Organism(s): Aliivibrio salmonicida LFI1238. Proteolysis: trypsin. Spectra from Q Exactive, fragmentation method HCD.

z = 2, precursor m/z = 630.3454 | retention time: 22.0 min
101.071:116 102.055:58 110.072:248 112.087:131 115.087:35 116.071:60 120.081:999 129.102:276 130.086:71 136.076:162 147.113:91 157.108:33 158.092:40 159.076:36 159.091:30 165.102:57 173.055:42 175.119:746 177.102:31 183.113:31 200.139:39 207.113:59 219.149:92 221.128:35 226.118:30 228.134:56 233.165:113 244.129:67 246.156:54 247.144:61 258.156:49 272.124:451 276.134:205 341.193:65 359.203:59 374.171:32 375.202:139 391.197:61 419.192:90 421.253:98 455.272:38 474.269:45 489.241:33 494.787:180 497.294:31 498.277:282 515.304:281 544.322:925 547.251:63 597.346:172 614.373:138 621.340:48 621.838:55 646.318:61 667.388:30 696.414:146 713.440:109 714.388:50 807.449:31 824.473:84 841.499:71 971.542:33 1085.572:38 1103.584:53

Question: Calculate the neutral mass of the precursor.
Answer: The calculation (m/z − 1.00728) × 2 returns 1258.676 Da.

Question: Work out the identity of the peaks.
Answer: 120.081 = immonium F, 544.322 = y9^2, 175.119 = y1, 272.124 = b3, 498.277 = y4-NH3, 515.304 = y4, 276.134 = internal-FQ, 494.787 = y8^2, 597.346 = y5-NH3, 696.414 = y6-NH3, 375.202 = internal-VFQ, 614.373 = y5, 112.087 = immonium R-NH3, 101.071 = immonium Q, 713.440 = y6, 421.253 = y7^2, 219.149 = internal-VF-CO, 419.192 = b4, 824.473 = y7-NH3, 841.499 = y7, 244.129 = a3, 341.193 = internal-PSR, 547.251 = b5, 391.197 = a4, 646.318 = b6, 247.144 = internal-VF, 228.134 = internal-QV, 621.838 = parent-NH3^2, 621.340 = parent-H2O^2, 474.269 = internal-VFQV, 173.055 = b2, 158.092 = y1-NH3, 200.139 = internal-QV-CO, 1085.572 = b10, 157.108 = y1-H2O, 971.542 = y8-NH3, 497.294 = y4-H2O

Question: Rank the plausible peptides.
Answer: GDVFQVVPSRR
Conf.: high, 99%

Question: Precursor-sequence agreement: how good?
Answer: With a calculated m/z of 630.3464, the error comes to -1.6 ppm.

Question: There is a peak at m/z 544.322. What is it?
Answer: You are looking at y9^2 at m/z 544.322, which corresponds to the last 9 residues (VFQVVPSRR), charge 2+.

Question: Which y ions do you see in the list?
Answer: y1, y4, y5, y6, y7, y8 and y9.